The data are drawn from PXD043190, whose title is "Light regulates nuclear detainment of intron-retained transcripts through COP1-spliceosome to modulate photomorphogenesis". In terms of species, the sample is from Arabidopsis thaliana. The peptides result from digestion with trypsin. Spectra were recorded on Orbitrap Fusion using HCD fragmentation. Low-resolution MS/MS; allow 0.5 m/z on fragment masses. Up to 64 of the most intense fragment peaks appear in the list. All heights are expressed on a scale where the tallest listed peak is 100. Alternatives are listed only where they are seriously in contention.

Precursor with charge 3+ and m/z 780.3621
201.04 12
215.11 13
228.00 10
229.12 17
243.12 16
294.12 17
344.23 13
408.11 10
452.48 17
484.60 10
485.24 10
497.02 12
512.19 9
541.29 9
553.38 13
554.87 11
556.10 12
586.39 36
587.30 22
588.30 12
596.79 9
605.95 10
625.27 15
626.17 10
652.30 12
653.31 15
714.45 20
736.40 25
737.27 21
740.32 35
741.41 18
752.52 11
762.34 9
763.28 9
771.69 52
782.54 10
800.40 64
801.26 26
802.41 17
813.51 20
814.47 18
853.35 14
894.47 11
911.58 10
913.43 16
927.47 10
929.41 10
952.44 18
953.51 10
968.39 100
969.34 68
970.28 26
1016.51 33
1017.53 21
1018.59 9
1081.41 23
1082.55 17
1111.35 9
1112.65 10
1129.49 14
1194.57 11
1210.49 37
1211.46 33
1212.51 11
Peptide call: HLDGSDDLDIELSEPYM[Oxidation]VFK (99%)
Modifications: oxidation on M17; Elemental formula: C103H155N23O37S; Calculated mass: 2338.0675 Da; Mass error: -1.3 ppm; Intensity explained: 48%; Cleavages seen: 10 of 19; Order taken from the database: H1-D6, P15-V18, F19-K20
Explained peaks:
294.12 y2
800.40 y6
929.41 y7
1016.51 y8
1129.49 y9
625.27 b6
740.32 b7
853.35 b8
968.39 b9
1081.41 b10
541.29 b10^2
1210.49 b11
605.95 b11^2
596.79 b11-H2O^2
653.31 b12-H2O^2
741.41 b7+i
801.26 y6+i
969.34 b9+i
1017.53 y8+i
1082.55 b10+i
1211.46 b11+i